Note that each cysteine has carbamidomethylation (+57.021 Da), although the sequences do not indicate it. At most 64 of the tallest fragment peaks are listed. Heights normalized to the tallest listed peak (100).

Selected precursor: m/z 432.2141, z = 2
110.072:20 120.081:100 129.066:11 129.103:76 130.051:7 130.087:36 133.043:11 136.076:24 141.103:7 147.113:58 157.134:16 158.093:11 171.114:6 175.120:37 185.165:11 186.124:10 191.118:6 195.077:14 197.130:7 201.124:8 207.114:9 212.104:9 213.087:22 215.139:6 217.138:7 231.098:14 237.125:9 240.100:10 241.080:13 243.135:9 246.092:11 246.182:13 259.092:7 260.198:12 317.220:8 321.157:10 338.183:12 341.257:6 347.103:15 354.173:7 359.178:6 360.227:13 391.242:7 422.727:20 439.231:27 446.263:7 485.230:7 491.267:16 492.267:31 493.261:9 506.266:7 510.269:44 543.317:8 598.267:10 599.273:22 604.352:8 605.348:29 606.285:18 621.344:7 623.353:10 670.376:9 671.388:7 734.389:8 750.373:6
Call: [+42.0106]-SEVDMLK
Reliability: 0.90
Elemental formula: C36H62N8O14S; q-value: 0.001; Observed mass: 862.414 Da
Ions assigned: y1-H2O 129.103, b1 130.051, y1-NH3 130.087, y1 147.113, a2 231.098, b2-H2O 241.080, b2 259.092, y2 260.198, y6-NH3^2+ 359.178, y3 391.242, y4 506.266, y6 734.389

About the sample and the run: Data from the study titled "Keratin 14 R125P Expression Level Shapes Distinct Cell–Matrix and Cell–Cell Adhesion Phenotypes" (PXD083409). Species of origin: Homo sapiens. Digested with trypsin. Tandem mass spectra were obtained on Q Exactive HF.